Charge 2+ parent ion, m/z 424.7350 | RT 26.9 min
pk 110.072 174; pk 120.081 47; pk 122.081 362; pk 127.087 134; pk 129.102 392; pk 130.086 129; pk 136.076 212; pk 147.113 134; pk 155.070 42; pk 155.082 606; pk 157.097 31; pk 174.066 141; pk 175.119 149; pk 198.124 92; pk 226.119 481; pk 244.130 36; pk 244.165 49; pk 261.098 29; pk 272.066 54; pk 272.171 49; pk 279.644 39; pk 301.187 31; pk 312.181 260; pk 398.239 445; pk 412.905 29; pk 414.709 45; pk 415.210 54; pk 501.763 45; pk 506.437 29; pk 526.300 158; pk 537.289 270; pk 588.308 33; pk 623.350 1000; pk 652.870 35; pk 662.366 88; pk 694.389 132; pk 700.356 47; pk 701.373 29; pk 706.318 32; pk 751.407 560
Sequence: PGAPGAPGPK (0.99)
Modifications: none; Chemical formula: C38H61N11O11; Theoretical neutral mass: 847.4552 Da; Mass error: +0.3 ppm; Backbone bonds with an ion: 8 of 9; From protein: Complement C1q subcomponent subunit B (C1QB, P02746); Protein positions: 101-110; Order not shown by the fragments: G5-A6
Annotated peaks: y_7 623.35 | b_2 155.08 | y_9 751.41 | b_3 226.12 | y_4 398.24 | y_1-H2O 129.10 | y_7^2 312.18 | y_6 526.30 | a_2 127.09 | y_1 147.11 | y_8 694.39 | y_1-NH3 130.09 | a_3 198.12 | y_2 244.17 | y_3 301.19

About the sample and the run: Sample source (organism): Homo sapiens. These are HCD spectra.